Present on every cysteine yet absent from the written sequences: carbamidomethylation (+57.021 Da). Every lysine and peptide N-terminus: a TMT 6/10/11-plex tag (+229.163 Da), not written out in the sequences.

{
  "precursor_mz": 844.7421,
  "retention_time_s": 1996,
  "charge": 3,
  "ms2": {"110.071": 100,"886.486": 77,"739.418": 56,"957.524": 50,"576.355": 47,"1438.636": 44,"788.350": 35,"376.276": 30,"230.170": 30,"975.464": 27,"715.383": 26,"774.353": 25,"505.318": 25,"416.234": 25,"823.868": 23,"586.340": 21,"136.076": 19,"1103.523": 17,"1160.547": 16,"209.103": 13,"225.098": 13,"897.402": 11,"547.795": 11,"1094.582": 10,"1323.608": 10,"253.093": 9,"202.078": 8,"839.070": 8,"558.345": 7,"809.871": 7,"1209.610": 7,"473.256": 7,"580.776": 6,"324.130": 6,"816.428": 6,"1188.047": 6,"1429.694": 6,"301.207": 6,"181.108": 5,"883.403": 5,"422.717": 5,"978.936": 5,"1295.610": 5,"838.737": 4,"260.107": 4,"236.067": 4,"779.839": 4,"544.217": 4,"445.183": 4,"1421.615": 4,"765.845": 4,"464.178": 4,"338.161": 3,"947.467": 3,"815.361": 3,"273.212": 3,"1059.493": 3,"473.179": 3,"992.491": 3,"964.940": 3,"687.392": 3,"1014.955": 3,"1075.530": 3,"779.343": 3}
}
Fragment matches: y1+ = 376.276 | y2+ = 505.318 | y3+ = 576.355 | y4+ = 739.418 | y5+ = 886.486 | y6+ = 957.524 | y7+ = 1094.582 | y7++ = 547.795 | y8+ = 1209.610 | y10+ = 1429.694 | b1+ = 301.207 | b2+ = 416.234 | b3+ = 473.256 | b4+ = 586.340 | b5+ = 715.383 | b7+ = 975.464 | b8+ = 1103.523 | b9+ = 1160.547 | b10+ = 1323.608 | b11+ = 1438.636 | b12++ = 788.350 | b13++ = 823.868 | b14++ = 897.402 | b15++ = 978.936 | y3-H2O+ = 558.345 | y14-H2O++ = 964.940 | b11-NH3+ = 1421.615 | b12-H2O++ = 779.343 | b12-NH3++ = 779.839 | b13-NH3++ = 815.361 | a1+ = 273.212 | a7+ = 947.467 | a8+ = 1075.530 | a10+ = 1295.610 | parent-H2O+++ = 838.737 | parent-NH3+++ = 839.070 | HA-CO internal = 181.108 | HA internal = 209.103 | DH-CO internal = 225.098 | DH internal = 253.093 | MQ internal = 260.107 | DHA internal = 324.130 | QGYD internal = 464.178 | GYDH internal = 473.179 | imm(H) = 110.071 | imm(Y) = 136.076 | tag ion = 230.170
Proposed peptides:
  ADGIEEMQGYDHAFYAEK, confident
Molecular formula: C107[13C]8H168N24[15N]2O36S
Monoisotopic mass: 2531.2044 Da
Share of listed intensity explained: 90%
Bond coverage: 16 of 17
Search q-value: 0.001
Measured neutral mass: 2531.204 Da
Stretches of unproven order: E6-M7

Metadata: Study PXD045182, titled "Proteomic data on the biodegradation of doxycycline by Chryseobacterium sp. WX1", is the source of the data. Sample from Chryseobacterium sp. P567. Sample details: strain: WX1; material: cells; time: 24 h; medium: doxycycline degradation medium. Peptides were produced with trypsin as the protease. The spectra come from Orbitrap Exploris 480, and fragmentation was by HCD.